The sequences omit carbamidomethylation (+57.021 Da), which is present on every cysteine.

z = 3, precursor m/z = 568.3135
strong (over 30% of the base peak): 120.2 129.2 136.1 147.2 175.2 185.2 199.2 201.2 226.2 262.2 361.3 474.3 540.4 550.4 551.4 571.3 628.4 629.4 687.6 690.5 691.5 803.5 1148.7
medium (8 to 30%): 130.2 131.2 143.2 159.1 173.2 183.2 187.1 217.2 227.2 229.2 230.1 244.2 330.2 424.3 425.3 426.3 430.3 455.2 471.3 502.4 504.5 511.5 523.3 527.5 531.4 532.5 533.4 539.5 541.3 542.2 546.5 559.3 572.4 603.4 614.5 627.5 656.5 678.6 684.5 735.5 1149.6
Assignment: ESLPKPTFLSELVDK
Assignment confidence: 0.99
Molecular formula: C78H127N17O25; Calculated mass: 1701.9189 Da; Precursor error: -0.1 ppm; Bonds covered: 10 of 14; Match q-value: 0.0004; Source protein: non-specific serine/threonine protein kinase (A0A913YCT5); Protein positions: 15102-15116; Observed mass: 1701.919 Da; Order not fixed by the main ion series: E1-S2, P4-K5, P6-F8
Ions assigned: 120.2 is imm. F, 129.2 is y1-H2O, 147.2 is y1, 199.2 is b2-H2O, 217.2 is b2, 244.2 is y2-H2O, 262.2 is y2, 330.2 is b3, 361.3 is y3, 474.3 is y4, 603.4 is y5, 678.6 is y12-H2O²⁺, 687.6 is y12²⁺, 690.5 is y6, 691.5 is y6+i, 803.5 is y7, 1148.7 is y10, 1149.6 is y10+i

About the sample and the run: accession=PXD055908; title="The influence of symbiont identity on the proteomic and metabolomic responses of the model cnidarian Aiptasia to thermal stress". Derived from Exaiptasia diaphana. Conditions of this sample: material: host tissue fraction (symbionts removed). Cleaved with trypsin. Note that the data were acquired on Orbitrap Fusion Lumos with HCD fragmentation. Fragment tolerance: 0.5 m/z.